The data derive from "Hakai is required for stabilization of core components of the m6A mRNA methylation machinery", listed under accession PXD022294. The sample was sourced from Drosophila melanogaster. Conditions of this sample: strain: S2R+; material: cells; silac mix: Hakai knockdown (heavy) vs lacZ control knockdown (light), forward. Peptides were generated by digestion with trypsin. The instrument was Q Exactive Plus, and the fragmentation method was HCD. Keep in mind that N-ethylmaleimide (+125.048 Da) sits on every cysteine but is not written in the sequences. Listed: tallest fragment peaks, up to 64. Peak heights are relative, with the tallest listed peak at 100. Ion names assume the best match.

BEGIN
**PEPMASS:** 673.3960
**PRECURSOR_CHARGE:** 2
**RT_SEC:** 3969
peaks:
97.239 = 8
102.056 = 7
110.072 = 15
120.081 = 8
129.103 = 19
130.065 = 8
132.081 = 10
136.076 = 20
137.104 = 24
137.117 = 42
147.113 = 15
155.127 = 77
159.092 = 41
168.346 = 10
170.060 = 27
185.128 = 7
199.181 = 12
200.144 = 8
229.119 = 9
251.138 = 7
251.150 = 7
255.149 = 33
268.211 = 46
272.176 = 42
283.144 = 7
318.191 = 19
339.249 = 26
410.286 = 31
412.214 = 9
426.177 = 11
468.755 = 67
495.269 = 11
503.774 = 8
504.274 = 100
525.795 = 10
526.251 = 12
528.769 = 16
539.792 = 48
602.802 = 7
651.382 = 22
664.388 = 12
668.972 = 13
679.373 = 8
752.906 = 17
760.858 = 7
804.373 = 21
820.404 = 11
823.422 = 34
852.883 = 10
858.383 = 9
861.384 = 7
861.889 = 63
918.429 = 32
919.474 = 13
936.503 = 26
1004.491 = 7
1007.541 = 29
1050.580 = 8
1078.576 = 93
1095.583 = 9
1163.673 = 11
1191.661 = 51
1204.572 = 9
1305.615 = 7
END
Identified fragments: 155.127 -> y1 | 268.211 -> y2 | 339.249 -> y3 | 410.286 -> y4 | 526.251 -> b4 | 823.422 -> b7 | 412.214 -> b7++ | 936.503 -> b8 | 468.755 -> b8++ | 1007.541 -> b9 | 504.274 -> b9++ | 1078.576 -> b10 | 539.792 -> b10++ | 1191.661 -> b11 | 137.117 -> y1-H2O | 251.138 -> b2-NH3 | 919.474 -> b8-NH3 | 495.269 -> b9-H2O++ | 1050.580 -> a10 | 1163.673 -> a11 | 664.388 -> parent-H2O++ | 185.128 -> int(IA) | 102.056 -> immonium E
Top hit: TR(+10.01)EESPLIAAIK(+8.01) [99%]
PTMs: a heavy SILAC label on R2 and a heavy SILAC label on K12
Formula: C46[13C]12H102N10[15N]6O19
Mass error: +3.2 ppm
Share of listed intensity explained: 54%
Backbone bonds with an ion: 6 of 11
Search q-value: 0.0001
From protein: Malic enzyme (Men-b, Q9VB69)
Species: Drosophila melanogaster
Measured neutral mass: 1344.777 Da
Residues whose order the peaks leave open: T1-E4, S5-L7